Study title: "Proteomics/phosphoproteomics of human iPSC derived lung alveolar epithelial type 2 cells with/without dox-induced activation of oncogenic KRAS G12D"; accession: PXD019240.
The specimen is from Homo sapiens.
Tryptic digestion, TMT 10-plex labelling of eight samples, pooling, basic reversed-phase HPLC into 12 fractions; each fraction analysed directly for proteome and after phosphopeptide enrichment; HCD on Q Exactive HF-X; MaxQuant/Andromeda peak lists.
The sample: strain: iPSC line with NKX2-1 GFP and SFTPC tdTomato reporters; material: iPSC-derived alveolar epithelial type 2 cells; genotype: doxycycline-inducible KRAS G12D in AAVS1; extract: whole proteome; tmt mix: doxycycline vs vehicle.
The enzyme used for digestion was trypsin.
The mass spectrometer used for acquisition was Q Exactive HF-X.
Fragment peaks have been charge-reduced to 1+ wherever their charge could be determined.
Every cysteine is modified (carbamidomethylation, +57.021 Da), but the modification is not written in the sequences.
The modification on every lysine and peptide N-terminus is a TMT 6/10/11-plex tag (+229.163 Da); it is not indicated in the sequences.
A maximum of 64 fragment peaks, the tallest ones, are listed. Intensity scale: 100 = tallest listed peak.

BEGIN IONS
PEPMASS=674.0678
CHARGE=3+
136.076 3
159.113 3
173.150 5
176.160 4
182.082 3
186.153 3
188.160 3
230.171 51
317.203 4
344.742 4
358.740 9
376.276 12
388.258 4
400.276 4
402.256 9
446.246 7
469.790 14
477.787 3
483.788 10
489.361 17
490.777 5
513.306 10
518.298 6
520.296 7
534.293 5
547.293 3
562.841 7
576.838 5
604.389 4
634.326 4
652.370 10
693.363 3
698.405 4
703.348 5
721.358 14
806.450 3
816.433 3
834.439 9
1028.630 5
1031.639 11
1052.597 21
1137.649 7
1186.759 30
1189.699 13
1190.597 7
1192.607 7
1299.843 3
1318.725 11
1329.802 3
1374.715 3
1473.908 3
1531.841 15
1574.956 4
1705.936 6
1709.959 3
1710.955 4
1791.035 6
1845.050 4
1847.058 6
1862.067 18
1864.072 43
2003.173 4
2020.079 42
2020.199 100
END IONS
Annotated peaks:
- y1 +K, 376.276
- y2 +L, 489.361
- y3 +D, 604.389
- y6 +PQK, 1186.759
- y7 +L, 1299.843
- y9 +SS, 1473.908
- y10 +T, 1574.956
- b1 +S, 317.203
- b2 +E, 446.246
- b3 +T, 547.293
- b4 +S, 634.326
- b5 +S, 721.358
- b6 +L, 834.439
- b10, 1531.841
- b5-H2O, 703.348
- b6-H2O, 816.433
- a5, 693.363
- a6, 806.450
- prec, 2020.199
- internal-PQKD, 698.405
- cleaved tag, 230.171
Proposed peptide: SETSSLPQKDLK
Certainty: 99%
Not ruled out: n/a
Formula: C80[13C]12H157N18[15N]3O28
Error: -0.2 ppm
Cleavages seen: 9 of 11
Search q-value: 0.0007
Organism: Homo sapiens
Residues the ladder does not order: P7-K9